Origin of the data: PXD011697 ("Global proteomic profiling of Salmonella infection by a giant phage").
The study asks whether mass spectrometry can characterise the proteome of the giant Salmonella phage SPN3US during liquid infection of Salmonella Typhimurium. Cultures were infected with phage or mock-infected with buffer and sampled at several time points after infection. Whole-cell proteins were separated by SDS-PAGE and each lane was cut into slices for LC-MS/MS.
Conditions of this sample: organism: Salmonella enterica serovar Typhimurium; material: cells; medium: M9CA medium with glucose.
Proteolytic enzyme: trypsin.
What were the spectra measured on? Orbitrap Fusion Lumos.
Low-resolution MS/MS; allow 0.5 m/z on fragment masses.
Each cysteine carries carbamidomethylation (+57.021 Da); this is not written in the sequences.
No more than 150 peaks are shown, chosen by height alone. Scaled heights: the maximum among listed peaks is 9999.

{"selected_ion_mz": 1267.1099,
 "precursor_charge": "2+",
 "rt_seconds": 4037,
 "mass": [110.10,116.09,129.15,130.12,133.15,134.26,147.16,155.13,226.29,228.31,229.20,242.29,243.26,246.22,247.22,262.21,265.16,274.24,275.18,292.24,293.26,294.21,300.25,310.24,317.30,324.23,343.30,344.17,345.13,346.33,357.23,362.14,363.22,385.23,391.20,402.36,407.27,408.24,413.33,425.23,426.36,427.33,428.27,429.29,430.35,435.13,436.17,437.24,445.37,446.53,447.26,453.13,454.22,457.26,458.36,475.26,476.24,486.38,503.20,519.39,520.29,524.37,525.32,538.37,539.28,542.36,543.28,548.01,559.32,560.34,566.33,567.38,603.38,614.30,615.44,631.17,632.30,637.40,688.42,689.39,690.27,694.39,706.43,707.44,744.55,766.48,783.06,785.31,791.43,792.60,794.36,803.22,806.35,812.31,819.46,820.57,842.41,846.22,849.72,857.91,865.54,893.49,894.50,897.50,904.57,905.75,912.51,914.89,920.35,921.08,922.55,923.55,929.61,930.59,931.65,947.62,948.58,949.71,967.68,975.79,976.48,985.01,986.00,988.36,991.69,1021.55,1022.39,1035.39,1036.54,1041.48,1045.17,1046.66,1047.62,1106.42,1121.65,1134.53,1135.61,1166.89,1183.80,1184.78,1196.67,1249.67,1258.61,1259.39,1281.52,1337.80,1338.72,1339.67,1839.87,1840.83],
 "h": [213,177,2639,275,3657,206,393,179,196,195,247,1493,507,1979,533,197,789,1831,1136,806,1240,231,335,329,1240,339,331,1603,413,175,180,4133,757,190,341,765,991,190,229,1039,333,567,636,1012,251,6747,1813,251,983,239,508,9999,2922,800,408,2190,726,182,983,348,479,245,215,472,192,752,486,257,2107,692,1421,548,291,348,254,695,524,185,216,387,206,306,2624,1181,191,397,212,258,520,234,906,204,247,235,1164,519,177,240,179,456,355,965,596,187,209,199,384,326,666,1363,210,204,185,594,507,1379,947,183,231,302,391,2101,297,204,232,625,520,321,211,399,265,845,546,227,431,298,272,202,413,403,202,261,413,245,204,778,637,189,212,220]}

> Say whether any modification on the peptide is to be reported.
No, none.

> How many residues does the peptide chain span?
Residue count: 21.

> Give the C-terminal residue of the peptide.
Lysine, i.e. K.

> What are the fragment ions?
y1 +K (147.16) | y3 +GL (317.30) | y4 +Q (445.37) | y5 +N (559.32) | y6 +F (706.43) | y7 +I (819.46) | y8 +Q (947.62) | y9 +V (1046.66) | y10 +H (1183.80) | y12 +PG (1337.80) | y16 (1839.87) | b2 +EY (293.26) | b3 +C (453.13) | b4 +I (566.33) | b5 +K (694.39) | b6 +P (791.43) | b7 +M (922.55) | b9 +NC (1196.67) | y1-H2O (129.15) | y2-H2O (242.29) | y3-NH3 (300.25) | y4-H2O (427.33) | y4-NH3 (428.27) | y5-NH3 (542.36) | y6-H2O (688.42) | y6-NH3 (689.39) | y8-H2O (929.61) | y8-NH3 (930.59) | b3-H2O (435.13) | b7-H2O (904.57) | a2 (265.16) | a3 (425.23) | a4 (538.37) | imm H (110.10) | b3-H2O M+1 (436.17) | y4 M+1 (446.53) | b3 M+1 (454.22) | y5 M+1 (560.34) | b4 M+1 (567.38) | y6-NH3 M+1 (690.27) | y6 M+1 (707.44) | b6 M+1 (792.60) | y7 M+1 (820.57) | y8 M+1 (948.58) | y9 M+1 (1047.62) | y12 M+1 (1338.72) | y16 M+1 (1840.83)

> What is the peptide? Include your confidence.
EYCIKPMNCPGHVQIFNQGLK
Probability correct: 0.99

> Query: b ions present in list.
b2, b3, b4, b5, b6, b7 and b9.

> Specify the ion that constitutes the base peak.
The peak at m/z 453.13 is b3: the first 3 residues (EYC), charge 1+.

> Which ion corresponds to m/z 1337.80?
The peak at m/z 1337.80 is assigned to y12, which represents the last 12 residues (PGHVQIFNQGLK), charge 1+.